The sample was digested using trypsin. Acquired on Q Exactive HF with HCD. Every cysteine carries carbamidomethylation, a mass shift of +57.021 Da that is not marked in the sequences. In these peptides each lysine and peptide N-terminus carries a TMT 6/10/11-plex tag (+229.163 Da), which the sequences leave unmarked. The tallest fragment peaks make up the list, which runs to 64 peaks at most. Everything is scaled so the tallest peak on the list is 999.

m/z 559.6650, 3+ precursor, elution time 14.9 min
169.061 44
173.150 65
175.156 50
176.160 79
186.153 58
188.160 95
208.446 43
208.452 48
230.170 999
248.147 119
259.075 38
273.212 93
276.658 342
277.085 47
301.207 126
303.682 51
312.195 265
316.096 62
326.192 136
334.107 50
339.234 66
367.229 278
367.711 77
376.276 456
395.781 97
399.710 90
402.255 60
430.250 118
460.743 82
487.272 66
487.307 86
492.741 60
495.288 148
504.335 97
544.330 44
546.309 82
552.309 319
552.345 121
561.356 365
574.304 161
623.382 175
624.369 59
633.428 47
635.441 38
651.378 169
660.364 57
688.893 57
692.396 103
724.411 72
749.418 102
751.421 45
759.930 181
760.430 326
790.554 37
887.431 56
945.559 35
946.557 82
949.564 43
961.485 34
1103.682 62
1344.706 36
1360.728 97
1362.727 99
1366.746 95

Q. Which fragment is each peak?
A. 230.170 -> cleaved tag | 273.212 -> a1 | 301.207 -> b1 | 376.276 -> y1 | 395.781 -> y3(2+) | 402.255 -> a2 | 430.250 -> b2 | 487.272 -> b3 | 544.330 -> internal EGK | 546.309 -> a4 | 552.345 -> y6(2+) | 574.304 -> b4 | 624.369 -> y8(2+) | 688.893 -> y9(2+) | 790.554 -> y3 | 887.431 -> b7 | 1103.682 -> y6

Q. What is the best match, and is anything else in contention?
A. AEGSPSEGKK - 99%

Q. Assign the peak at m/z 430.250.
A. The peak at m/z 430.250 is assigned to b2, which represents the first 2 residues (AE), charge 1+.

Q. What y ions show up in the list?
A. y1, y3, y6, y8 and y9.

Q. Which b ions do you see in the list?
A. b1, b2, b3, b4 and b7.